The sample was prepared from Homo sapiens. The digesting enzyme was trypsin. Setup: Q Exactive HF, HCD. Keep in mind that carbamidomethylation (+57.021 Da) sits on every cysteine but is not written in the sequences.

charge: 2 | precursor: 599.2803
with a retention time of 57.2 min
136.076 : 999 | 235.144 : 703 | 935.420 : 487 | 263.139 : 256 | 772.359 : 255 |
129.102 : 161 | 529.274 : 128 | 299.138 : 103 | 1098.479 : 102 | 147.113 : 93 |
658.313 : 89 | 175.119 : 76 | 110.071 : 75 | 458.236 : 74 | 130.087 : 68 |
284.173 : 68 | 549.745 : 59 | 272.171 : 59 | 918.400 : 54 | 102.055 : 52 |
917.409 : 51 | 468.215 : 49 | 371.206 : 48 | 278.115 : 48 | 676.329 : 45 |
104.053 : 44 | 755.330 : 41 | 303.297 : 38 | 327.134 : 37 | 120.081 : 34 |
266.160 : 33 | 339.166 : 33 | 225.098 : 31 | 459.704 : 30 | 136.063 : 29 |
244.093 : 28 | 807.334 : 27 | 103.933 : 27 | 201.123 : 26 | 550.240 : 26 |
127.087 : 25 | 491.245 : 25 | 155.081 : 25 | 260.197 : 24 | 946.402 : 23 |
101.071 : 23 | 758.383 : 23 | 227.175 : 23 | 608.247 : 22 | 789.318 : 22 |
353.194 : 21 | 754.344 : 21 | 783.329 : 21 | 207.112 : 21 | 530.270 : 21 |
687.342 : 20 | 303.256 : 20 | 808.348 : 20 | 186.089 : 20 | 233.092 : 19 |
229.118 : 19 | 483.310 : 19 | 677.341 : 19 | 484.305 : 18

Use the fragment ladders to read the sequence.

The precursor at m/z 599.2803 with charge 2+ has a neutral mass of 1196.546 Da.

y ions in order from the C-terminus, measured from water plus a proton (19.018):
y1 147.113: +128.095 = K
y2 284.173: +137.060 = H
y3 371.206: +87.033 = S
y4 458.236: +87.030 = S
y5 529.274: +71.038 = A
y6 658.313: +129.039 = E
y7 772.359: +114.046 = N
y8 935.420: +163.061 = Y
y9 1098.479: +163.059 = Y
Subtracting the last y ion from MH+: 99.07 = V

The peptide matched here is VYYNEASSHK; its mass is calculated as 1196.546 Da.

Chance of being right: 99%
Explained peaks: 102.055 [Imm-E] | 110.071 [Imm-H] | 129.102 [y1-H2O] | 130.087 [y1-NH3] | 136.076 [Imm-Y] | 147.113 [y1] | 225.098 [int(SH)] | 235.144 [a2] | 244.093 [int(NE)] | 263.139 [b2] | 266.160 [y2-H2O] | 278.115 [int(YN)] | 284.173 [y2] | 299.138 [int(YY-CO)] | 327.134 [int(YY)] | 353.194 [y3-H2O] | 371.206 [y3] | 458.236 [y4] | 459.704 [y8-NH3++] | 468.215 [y8++] | 529.274 [y5] | 549.745 [y9++] | 658.313 [y6] | 754.344 [y7-H2O] | 755.330 [y7-NH3] | 772.359 [y7] | 917.409 [y8-H2O] | 918.400 [y8-NH3] | 935.420 [y8] | 1098.479 [y9]